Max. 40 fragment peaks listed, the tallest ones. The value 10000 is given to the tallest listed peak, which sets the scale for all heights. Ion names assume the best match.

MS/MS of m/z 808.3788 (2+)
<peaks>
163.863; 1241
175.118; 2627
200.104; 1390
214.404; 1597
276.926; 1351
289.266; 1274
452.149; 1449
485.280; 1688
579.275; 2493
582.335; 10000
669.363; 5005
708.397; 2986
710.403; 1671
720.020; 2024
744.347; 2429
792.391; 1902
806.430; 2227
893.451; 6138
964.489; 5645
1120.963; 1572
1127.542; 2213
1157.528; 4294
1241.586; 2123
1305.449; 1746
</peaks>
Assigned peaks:
* 175.118 = y1 +R
* 485.280 = y4 +PVN
* 582.335 = y5 +P
* 669.363 = y6 +S
* 806.430 = y7 +H
* 893.451 = y8 +S
* 964.489 = y9 +A
* 1127.542 = y10 +Y
* 1241.586 = y11 +N
Best candidate: SDATNYASHSPPVNR (prob. 0.99)
Mods: none | Formula: C67H102N22O25 | Error: +2.7 ppm | Share of listed intensity explained: 56% | Bonds covered: 9 of 14 | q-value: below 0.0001 | Protein match: AMSH-like protease (STAMBPL1, Q96FJ0) | Location: 233-247 | Species: Homo sapiens | Observed mass: 1614.743 Da

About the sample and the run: Derived from Homo sapiens. The sample: material: cells; extract: streptavidin pull-down of biotinylated proteins. Digestion protease: trypsin. MS/MS acquired on Q Exactive HF. The software merged each recognised isotope cluster into one peak at charge 1.